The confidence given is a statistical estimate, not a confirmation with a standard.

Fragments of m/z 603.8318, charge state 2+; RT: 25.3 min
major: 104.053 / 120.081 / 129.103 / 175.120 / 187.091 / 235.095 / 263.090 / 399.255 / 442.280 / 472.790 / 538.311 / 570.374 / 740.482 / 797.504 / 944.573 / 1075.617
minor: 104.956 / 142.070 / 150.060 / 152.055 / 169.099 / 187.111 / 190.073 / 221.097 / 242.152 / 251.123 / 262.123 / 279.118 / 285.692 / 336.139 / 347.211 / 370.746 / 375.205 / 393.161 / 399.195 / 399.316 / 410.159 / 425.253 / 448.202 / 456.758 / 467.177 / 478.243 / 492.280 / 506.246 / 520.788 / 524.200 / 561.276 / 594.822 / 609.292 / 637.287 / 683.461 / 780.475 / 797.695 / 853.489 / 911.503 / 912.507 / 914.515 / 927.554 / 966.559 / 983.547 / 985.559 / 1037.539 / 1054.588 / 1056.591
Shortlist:
#1 MMFGGIKPGLR 99%
PTMs: none
Chemical formula: C54H91N15O12S2
Calculated mass: 1205.6413 Da
Precursor error: +6.4 ppm
Share of listed intensity explained: 81%
Backbone bonds with an ion: 8 of 10
Cleavage: one end was not made by the enzyme
Residues the ladder does not order: P8-L10
Peak annotations:
104.05 → Imm-M
120.08 → Imm-F
175.12 → y1
235.10 → a2
251.12 → int. MF-CO
263.09 → b2
279.12 → int. MF
285.69 → y5(2+)
336.14 → int. MFG
370.75 → y7(2+)
375.21 → int. FGGI
393.16 → int. MFGG
399.26 → y8(2+)
410.16 → b3
425.25 → y4-NH3
442.28 → y4
467.18 → b4
472.79 → y9(2+)
524.20 → b5
538.31 → y10(2+)
570.37 → y5
594.82 → p-H2O(2+)
609.29 → a6
637.29 → b6
683.46 → y6
740.48 → y7
780.48 → y8-NH3
797.50 → y8
927.55 → y9-NH3
944.57 → y9
1075.62 → y10

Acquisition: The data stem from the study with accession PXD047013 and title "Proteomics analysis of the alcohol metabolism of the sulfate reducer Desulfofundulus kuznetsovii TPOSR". Sample species: Desulfofundulus sp. TPOSR. The study asks which enzymes a newly isolated thermophilic sulfate reducer uses to oxidise methanol, since its methyl transferase operon is incomplete. Cells were grown with sulfate and methanol, ethanol or lactate as electron donor, in medium with or without cobalt and vitamin B12, and whole-cell proteomes were compared by label-free quantification. The sample was digested using trypsin. Acquired on Orbitrap Exploris 480 with HCD.